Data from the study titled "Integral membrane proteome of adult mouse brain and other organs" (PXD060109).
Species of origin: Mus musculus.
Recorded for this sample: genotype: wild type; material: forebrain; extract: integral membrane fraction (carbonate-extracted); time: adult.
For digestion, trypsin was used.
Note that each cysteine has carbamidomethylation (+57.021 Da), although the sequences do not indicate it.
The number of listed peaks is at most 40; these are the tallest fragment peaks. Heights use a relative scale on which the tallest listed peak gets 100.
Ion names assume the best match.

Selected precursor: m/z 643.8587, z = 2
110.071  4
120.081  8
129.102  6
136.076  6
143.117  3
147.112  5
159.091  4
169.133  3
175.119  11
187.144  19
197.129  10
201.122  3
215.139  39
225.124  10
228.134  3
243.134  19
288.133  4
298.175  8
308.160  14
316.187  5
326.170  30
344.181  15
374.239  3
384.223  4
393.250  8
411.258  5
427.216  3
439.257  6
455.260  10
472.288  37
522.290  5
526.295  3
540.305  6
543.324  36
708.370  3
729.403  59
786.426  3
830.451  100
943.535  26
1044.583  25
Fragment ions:
- 175.119: y1
- 472.288: y4
- 543.324: y5
- 729.403: y6
- 830.451: y7
- 943.535: y8
- 1044.583: y9
- 243.134: b2
- 344.181: b3
- 455.260: y4-NH3
- 526.295: y5-NH3
- 225.124: b2-H2O
- 326.170: b3-H2O
- 439.257: b4-H2O
- 540.305: b5-H2O
- 215.139: a2
- 316.187: a3
- 201.122: internal LS
- 288.133: internal TW
- 298.175: internal PLS
- 159.091: W immonium
Peptide matches: {"ELTITWAPLSR": "99%"}
Formula: C59H95N15O17 | Monoisotopic mass: 1285.7030 Da | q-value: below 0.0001 | Source protein: Contactin-1 (Cntn1, P12960) | Protein positions: 724-734